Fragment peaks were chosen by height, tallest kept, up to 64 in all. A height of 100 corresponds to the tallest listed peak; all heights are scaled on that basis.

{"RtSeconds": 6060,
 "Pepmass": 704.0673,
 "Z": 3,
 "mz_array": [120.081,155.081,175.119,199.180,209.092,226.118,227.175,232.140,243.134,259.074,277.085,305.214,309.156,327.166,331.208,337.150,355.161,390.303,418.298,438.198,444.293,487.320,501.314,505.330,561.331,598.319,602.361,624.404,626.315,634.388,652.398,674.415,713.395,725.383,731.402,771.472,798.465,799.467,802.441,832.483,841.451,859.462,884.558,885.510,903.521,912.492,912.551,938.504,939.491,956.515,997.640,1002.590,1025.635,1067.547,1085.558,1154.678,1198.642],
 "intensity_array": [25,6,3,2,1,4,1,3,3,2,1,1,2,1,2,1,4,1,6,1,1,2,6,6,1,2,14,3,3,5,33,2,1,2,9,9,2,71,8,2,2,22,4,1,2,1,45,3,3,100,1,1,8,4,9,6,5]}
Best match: [+304.2071]-LSFFLLEPGAETGLVGR (0.99)
PTMs: a TMTpro tag on the N-terminus; Molecular formula: C92[13C]7H157N21[15N]2O27; Theoretical neutral mass: 2109.1795 Da; Precursor mass error: +0.3 ppm; Bonds covered: 16 of 16; Source protein: Protocadherin gamma-C3 (Pcdhgc3, I6LBX8); Taxon: Rattus norvegicus; Neutral mass: 2109.180 Da
Peak assignments:
- y10, 956.515
- b4, 799.467
- b5, 912.551
- b3, 652.398
- Imm-F, 120.081
- y9, 859.462
- y6, 602.361
- y11, 1085.558
- a4, 771.472
- y7, 731.402
- y8, 802.441
- b6, 1025.635
- b2, 505.330
- b1, 418.298
- b7, 1154.678
- y5, 501.314
- internal PG, 155.081
- b3-H2O, 634.388
- y12, 1198.642
- a5, 884.558
- y11-H2O, 1067.547
- internal EPGA, 355.161
- internal PGA, 226.118
- a3, 624.404
- y10-H2O, 938.504
- y10-NH3, 939.491
- y2, 232.140
- internal LE, 243.134
- y1, 175.119
- y3, 331.208
- b2-H2O, 487.320
- y9-H2O, 841.451
- internal LL-CO, 199.180
- y7-H2O, 713.395
- a1, 390.303
- tag ion, 305.214
- internal LL, 227.175
- a6, 997.640
- y4, 444.293

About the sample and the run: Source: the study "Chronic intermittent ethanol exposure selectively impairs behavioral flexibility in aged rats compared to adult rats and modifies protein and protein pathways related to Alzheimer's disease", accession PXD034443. Material from Rattus norvegicus was analysed. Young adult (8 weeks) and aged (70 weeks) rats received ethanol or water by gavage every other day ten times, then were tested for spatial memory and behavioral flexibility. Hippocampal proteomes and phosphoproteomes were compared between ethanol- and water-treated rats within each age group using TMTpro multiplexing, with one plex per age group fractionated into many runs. The sample: material: hippocampus; time: aged (70 weeks old at start); tmt mix: ethanol gavage and water gavage rats; fraction: 18. Enzyme: trypsin. Instrument for these spectra: Q Exactive HF.